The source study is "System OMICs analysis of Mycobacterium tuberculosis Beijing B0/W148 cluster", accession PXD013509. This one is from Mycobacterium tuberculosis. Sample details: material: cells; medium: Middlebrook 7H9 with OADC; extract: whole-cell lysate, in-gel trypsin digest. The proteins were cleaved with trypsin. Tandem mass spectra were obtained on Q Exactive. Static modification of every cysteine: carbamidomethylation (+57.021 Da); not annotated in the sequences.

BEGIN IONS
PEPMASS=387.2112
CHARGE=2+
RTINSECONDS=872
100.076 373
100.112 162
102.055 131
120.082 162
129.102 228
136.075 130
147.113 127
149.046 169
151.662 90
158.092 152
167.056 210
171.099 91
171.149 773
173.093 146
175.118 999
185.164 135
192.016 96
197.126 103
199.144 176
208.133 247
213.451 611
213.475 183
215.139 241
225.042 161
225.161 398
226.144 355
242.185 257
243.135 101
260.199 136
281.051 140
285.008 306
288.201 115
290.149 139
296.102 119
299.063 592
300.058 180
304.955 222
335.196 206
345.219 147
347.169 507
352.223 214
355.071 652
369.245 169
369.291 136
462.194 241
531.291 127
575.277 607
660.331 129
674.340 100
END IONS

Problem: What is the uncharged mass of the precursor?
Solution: 772.408 Da [(m/z − 1.00728) × 2].

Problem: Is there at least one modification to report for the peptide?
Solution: No modifications to list.

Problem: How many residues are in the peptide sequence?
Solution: Peptide length = 7 residues.

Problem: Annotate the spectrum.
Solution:
ion	m/z
y1-NH3	158.092
a2	171.149
y1	175.118
b2	199.144
y2	290.149
y3	347.169
y4	462.194
y5	575.277
y6	674.340

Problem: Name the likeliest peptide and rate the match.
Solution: VVIDGDR
Estimated probability: 99%

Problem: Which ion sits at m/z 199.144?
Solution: mz=199.144; ion=b2; description=the first 2 residues (VV), charge 1+

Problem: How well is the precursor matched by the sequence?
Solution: The computed m/z is 387.2112; the error is therefore -0.1 ppm.

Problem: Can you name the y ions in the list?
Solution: y1, y2, y3, y4, y5 and y6.

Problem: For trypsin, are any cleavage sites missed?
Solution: The peptide contains none.